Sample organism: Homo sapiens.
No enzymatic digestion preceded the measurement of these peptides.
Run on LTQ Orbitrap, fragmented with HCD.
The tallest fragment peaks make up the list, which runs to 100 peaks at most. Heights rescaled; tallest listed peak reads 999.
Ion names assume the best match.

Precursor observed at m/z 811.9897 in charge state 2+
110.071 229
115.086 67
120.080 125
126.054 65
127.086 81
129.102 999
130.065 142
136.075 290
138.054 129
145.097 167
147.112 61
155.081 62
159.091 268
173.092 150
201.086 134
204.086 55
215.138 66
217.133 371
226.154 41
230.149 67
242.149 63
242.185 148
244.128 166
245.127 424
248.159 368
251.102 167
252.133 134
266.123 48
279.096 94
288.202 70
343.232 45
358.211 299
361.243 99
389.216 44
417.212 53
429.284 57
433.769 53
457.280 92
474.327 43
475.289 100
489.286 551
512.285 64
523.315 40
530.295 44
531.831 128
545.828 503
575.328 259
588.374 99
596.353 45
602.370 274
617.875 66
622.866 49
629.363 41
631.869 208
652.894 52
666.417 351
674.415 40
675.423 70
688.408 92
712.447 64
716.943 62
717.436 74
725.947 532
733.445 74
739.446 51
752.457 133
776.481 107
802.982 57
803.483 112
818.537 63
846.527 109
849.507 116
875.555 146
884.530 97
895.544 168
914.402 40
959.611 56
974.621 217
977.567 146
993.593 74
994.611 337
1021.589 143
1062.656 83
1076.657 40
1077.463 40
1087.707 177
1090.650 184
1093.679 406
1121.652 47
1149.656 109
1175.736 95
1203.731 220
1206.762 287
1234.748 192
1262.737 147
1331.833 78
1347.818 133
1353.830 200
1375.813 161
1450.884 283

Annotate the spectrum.
110.071 Imm-H | 120.080 Imm-F | 145.097 a2 | 155.081 b2-H2O | 173.092 b2 | 230.149 y2-H2O | 242.149 a3 | 248.159 y2 | 252.133 b3-H2O | 343.232 y3-H2O | 358.211 PFL internal | 361.243 y3 | 389.216 a4 | 417.212 b4 | 433.769 b8-H2O++ | 457.280 PFLV internal | 474.327 y4 | 512.285 b5-H2O | 530.295 b5 | 575.328 b10++ | 622.866 b11-H2O++ | 629.363 b6 | 631.869 b11++ | 688.408 b12++ | 712.447 PFLVVR internal | 716.943 y12-H2O++ | 717.436 y12-NH3++ | 725.947 y12++ | 739.446 y6 | 752.457 b13++ | 802.982 precursor-H2O++ | 884.530 b8 | 895.544 y7 | 993.593 a9 | 994.611 y8 | 1021.589 b9 | 1076.657 y9-NH3 | 1093.679 y9 | 1121.652 a10 | 1149.656 b10 | 1206.762 y10 | 1262.737 b11 | 1347.818 a12 | 1353.830 y11 | 1375.813 b12 | 1450.884 y12

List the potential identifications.
ATPFLVVRHQLLKT - 0.99

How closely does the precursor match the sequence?
m/z calculated: 811.9907. Resulting error: -1.2 ppm.